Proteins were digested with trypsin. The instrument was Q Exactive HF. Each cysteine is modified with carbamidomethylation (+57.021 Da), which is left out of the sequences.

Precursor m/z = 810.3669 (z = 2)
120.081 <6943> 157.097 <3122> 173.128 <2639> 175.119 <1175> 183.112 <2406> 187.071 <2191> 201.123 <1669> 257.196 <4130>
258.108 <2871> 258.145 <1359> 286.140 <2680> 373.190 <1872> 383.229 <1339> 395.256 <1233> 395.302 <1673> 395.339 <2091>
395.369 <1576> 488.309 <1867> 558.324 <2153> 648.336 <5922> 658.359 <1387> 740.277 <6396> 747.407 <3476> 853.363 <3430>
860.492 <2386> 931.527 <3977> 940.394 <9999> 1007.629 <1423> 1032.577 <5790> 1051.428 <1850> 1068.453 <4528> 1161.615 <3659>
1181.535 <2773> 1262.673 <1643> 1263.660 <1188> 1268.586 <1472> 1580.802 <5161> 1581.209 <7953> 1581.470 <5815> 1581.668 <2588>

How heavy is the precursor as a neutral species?
It comes to 1618.719 Da, via (m/z − 1.00728) × 2.

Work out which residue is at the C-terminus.
Arginine (R).

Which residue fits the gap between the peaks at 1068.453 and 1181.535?
Peak-to-peak difference 113.082; matches leucine or isoleucine (L/I), residue mass 113.084.

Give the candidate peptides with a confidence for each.
FGFSLQSLGSTCCR (near certain)

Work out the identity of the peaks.
120.081 = imm F | 175.119 = y1 | 258.145 = int SLG | 740.277 = y6 | 853.363 = y7 | 940.394 = y8 | 1051.428 = y9-NH3 | 1068.453 = y9 | 1181.535 = y10
Probable second peptide in the scan: VGEATETALVCLVEK [z=2] - 157.097 = b2 | 286.140 = b3 | 488.309 = y4 | 648.336 = y5 | 747.407 = y6 | 860.492 = y7 | 931.527 = y8 | 1032.577 = y9 | 1161.615 = y10